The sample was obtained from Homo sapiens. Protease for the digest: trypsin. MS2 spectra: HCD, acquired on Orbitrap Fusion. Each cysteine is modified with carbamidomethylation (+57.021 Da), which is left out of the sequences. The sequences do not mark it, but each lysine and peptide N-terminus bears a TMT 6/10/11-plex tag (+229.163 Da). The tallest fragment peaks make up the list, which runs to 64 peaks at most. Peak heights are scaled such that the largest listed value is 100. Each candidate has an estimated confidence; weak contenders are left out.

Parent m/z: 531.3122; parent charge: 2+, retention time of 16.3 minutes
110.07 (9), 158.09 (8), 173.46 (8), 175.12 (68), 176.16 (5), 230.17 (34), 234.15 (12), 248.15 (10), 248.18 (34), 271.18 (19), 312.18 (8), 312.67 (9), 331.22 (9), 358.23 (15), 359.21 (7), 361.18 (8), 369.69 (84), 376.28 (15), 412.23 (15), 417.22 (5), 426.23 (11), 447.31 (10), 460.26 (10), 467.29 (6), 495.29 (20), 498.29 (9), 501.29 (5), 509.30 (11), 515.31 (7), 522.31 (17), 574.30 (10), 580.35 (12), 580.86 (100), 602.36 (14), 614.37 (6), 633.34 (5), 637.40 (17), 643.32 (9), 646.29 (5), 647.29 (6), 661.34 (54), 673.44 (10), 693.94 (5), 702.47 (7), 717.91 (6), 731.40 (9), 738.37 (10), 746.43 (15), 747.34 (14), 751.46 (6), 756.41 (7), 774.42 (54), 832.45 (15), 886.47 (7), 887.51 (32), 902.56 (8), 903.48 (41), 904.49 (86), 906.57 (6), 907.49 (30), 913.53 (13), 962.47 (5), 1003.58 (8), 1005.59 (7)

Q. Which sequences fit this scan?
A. TENSILR (very strong)

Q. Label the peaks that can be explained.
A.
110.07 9 unknown
158.09 8 y1-NH3
173.46 8 unknown
175.12 68 y1
176.16 5 unknown
230.17 34 tag ion
234.15 12 unknown
248.15 10 unknown
248.18 34 unknown
271.18 19 y2-NH3
312.18 8 unknown
312.67 9 unknown
331.22 9 b1
358.23 15 unknown
359.21 7 unknown
361.18 8 unknown
369.69 84 unknown
376.28 15 unknown
412.23 15 unknown
417.22 5 unknown
426.23 11 unknown
447.31 10 unknown
460.26 10 b2
467.29 6 unknown
495.29 20 unknown
498.29 9 unknown
501.29 5 unknown
509.30 11 unknown
515.31 7 unknown
522.31 17 p-H2O^2+
574.30 10 b3
580.35 12 unknown
580.86 100 unknown
602.36 14 y5
614.37 6 unknown
633.34 5 a4
637.40 17 unknown
643.32 9 b4-H2O
646.29 5 unknown
647.29 6 unknown
661.34 54 b4
673.44 10 unknown
693.94 5 unknown
702.47 7 unknown
717.91 6 unknown
731.40 9 y6
738.37 10 unknown
746.43 15 a5
747.34 14 unknown
751.46 6 unknown
756.41 7 b5-H2O
774.42 54 b5
832.45 15 unknown
886.47 7 unknown
887.51 32 b6
902.56 8 unknown
903.48 41 unknown
904.49 86 unknown
906.57 6 unknown
907.49 30 unknown
913.53 13 unknown
962.47 5 unknown
1003.58 8 unknown
1005.59 7 unknown